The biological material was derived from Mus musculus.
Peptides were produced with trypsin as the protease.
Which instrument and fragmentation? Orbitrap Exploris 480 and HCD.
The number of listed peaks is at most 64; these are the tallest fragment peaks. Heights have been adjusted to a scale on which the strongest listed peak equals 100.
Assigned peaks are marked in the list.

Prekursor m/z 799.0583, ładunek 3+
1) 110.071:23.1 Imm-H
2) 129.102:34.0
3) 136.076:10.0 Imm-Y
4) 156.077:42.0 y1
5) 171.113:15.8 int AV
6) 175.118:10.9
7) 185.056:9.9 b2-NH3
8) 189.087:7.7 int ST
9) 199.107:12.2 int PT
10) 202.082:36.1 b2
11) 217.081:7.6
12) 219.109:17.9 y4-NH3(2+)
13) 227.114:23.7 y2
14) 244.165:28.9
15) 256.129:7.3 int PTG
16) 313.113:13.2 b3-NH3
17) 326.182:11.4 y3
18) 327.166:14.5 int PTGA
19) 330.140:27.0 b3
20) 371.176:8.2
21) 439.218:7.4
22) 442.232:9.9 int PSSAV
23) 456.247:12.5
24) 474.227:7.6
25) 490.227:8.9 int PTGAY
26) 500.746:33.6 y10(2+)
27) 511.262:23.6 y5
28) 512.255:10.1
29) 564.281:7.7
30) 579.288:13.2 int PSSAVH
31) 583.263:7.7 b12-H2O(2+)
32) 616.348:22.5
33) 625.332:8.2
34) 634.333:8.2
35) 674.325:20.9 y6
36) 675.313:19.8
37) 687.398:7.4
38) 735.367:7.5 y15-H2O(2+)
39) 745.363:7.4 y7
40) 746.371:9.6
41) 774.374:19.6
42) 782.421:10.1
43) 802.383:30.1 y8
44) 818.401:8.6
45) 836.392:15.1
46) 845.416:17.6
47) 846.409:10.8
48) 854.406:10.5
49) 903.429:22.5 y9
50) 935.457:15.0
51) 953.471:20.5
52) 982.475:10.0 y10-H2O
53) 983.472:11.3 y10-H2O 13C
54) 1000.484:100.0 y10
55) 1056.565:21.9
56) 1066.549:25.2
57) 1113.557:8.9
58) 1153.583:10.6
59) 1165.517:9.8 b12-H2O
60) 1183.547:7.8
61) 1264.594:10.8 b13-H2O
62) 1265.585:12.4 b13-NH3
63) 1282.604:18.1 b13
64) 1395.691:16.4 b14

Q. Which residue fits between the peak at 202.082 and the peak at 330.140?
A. The spacing of 128.058 matches glutamine (Q), whose residue mass is 128.059.

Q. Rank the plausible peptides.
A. SNQPSSAVHSSTVIPTGAYGQVAH
Conf.: 0.99

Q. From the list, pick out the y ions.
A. y1, y2, y3, y5, y6, y7, y8, y9 and y10.

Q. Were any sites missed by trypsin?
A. None.